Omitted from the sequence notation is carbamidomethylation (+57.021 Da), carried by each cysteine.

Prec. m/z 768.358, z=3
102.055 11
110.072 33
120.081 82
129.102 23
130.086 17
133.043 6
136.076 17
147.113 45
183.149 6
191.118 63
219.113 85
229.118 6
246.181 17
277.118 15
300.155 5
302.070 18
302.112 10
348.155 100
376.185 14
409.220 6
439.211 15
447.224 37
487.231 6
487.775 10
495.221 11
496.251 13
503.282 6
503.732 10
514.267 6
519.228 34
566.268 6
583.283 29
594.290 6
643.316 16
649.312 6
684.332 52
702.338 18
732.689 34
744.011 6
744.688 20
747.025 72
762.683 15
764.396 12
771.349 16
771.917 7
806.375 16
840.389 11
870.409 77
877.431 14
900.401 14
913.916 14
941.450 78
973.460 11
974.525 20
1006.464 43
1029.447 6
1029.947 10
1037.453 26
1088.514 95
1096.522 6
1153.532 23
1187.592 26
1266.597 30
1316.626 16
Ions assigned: 102.06: imm(E), 110.07: imm(H), 120.08: imm(F), 129.10: y1-H2O, 130.09: y1-NH3, 133.04: imm(C(cam)), 136.08: imm(Y), 147.11: y1, 246.18: y2, 348.16: int AEF, 439.21: b8++, 487.23: y8-CH4SO++, 495.22: b9-NH3++, 503.73: b9++, 514.27: b5, 519.23: y8++, 643.32: b6, 649.31: y10++, 702.34: b12++, 747.03: prec-CH4SO+++, 762.68: prec-NH3+++, 771.35: y6, 806.38: b7, 840.39: b14++, 877.43: b8, 900.40: y7, 913.92: b15++, 973.46: y8-CH4SO, 1006.46: b9, 1029.45: b17++, 1029.95: y17-NH3++, 1037.45: y8, 1153.53: b10, 1266.60: b11
First choice: RATGQEYAEFLHEFM[+15.9949]CAVK (0.99)
Molecular formula: C101H151N27O31S2 | Monoisotopic mass: 2302.0511 Da | Matched intensity: 50% | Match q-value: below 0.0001 | Species: Arabidopsis thaliana | Stretches of unproven order: R1-Q5, C16-A17

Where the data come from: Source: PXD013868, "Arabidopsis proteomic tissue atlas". The biological source of the sample is Arabidopsis thaliana. Conditions of this sample: strain: Columbia-0; genotype: wild type. Digestion protease: trypsin. MS instrument: Q Exactive HF | fragmentation: HCD.